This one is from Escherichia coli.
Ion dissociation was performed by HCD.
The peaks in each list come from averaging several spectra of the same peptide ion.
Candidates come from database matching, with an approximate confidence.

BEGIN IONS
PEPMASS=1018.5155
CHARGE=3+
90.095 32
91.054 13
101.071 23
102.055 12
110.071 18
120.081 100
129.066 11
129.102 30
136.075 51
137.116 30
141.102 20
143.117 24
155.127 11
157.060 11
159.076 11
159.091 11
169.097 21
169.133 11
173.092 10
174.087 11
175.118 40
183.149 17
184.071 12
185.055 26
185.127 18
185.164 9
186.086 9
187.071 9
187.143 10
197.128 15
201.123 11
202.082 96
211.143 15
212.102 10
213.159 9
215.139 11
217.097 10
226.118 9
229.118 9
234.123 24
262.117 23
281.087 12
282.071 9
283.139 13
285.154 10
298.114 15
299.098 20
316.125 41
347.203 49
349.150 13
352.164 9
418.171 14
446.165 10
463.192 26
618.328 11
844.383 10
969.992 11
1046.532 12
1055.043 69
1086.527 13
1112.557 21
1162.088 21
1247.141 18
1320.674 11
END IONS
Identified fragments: 101.071 [immonium Q] | 102.055 [immonium E] | 120.081 [immonium F] | 136.075 [immonium Y] | 173.092 [internal-TA] | 174.087 [a2] | 175.118 [y1] | 184.071 [b2-H2O] | 185.055 [b2-NH3] | 185.164 [internal-LV-CO] | 202.082 [b2] | 213.159 [internal-LV] | 234.123 [internal-NF-CO] | 262.117 [internal-NF] | 285.154 [internal-GLN] | 298.114 [b3-H2O] | 299.098 [b3-NH3] | 316.125 [b3] | 347.203 [y3] | 349.150 [internal-SNF] | 352.164 [internal-FFG] | 446.165 [b4-NH3] | 463.192 [b4] | 618.328 [y5] | 844.383 [y7-NH3]
What it could be:
1. NSNFFGLVDGLNFAVQYLGK(+8.01)NERDTAR | 0.60
2. anything else | 0.40